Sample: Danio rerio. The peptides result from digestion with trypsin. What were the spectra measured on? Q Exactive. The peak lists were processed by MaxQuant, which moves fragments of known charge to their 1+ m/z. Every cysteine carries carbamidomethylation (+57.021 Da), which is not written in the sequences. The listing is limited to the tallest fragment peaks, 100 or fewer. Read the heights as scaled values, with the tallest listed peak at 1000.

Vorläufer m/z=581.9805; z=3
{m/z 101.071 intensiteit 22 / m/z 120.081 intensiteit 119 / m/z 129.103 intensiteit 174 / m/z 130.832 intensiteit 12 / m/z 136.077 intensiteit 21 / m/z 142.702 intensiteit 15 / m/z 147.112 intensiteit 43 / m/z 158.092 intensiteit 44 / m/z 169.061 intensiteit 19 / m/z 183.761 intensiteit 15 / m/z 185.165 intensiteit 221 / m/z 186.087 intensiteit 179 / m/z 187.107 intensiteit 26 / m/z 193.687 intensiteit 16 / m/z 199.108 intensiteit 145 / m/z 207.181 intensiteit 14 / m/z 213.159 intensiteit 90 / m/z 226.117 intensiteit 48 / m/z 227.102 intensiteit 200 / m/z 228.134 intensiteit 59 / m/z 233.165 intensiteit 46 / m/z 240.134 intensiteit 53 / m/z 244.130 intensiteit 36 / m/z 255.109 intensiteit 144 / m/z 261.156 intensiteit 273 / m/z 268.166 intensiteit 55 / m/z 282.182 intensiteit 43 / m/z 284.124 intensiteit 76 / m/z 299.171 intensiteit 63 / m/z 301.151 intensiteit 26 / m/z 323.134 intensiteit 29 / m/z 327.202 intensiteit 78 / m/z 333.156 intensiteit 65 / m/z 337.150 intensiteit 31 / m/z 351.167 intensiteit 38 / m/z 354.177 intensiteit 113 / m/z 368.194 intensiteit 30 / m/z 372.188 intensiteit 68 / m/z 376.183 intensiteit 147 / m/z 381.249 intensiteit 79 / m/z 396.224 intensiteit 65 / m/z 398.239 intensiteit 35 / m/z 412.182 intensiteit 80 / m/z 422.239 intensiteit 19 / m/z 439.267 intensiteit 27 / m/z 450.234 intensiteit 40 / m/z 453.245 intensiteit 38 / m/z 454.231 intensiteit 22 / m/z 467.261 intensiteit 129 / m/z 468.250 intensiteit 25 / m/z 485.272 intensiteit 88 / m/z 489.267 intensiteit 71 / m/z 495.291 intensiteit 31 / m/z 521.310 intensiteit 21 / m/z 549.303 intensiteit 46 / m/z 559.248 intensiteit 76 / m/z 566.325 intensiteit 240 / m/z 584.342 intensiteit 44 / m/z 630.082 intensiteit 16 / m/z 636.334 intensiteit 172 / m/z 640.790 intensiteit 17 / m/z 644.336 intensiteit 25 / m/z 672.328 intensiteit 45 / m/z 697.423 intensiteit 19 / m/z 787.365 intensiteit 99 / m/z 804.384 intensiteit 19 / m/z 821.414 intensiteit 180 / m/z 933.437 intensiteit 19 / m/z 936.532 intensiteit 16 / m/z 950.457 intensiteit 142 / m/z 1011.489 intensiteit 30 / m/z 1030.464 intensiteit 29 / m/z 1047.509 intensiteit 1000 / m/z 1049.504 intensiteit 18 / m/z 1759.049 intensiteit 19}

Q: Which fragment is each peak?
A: [(147.112, "y1"), (261.156, "y2"), (376.183, "y3"), (489.267, "y4"), (636.334, "y5"), (821.414, "y7"), (950.457, "y8"), (1047.509, "y9"), (213.159, "b2"), (327.202, "b3"), (398.239, "b4"), (485.272, "b5"), (584.342, "b6"), (697.423, "b7"), (129.103, "y1-18"), (244.130, "y2-17"), (804.384, "y7-17"), (933.437, "y8-17"), (467.261, "b5-18"), (566.325, "b6-18"), (185.165, "a2"), (158.092, "internal-NA-28"), (186.087, "internal-NA"), (187.107, "internal-SV"), (199.108, "internal-PE-28"), (227.102, "internal-PE"), (228.134, "internal-LN"), (284.124, "internal-PEG"), (299.171, "internal-LNA"), (333.156, "internal-GQF"), (372.188, "internal-NASV"), (412.182, "internal-PEGQ"), (559.248, "internal-PEGQF"), (101.071, "Imm-Q"), (120.081, "Imm-F")]

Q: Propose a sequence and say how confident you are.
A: VLNASVIPEGQFIDNK, high, 99%

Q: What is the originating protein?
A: Myosin heavy chain, fast skeletal muscle (zgc:66156, A0AB32TF38), residues 727 to 742; it is shared, with other genes numbering 10.

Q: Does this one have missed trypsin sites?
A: It has none.

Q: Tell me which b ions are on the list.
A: b2, b3, b4, b5, b6 and b7.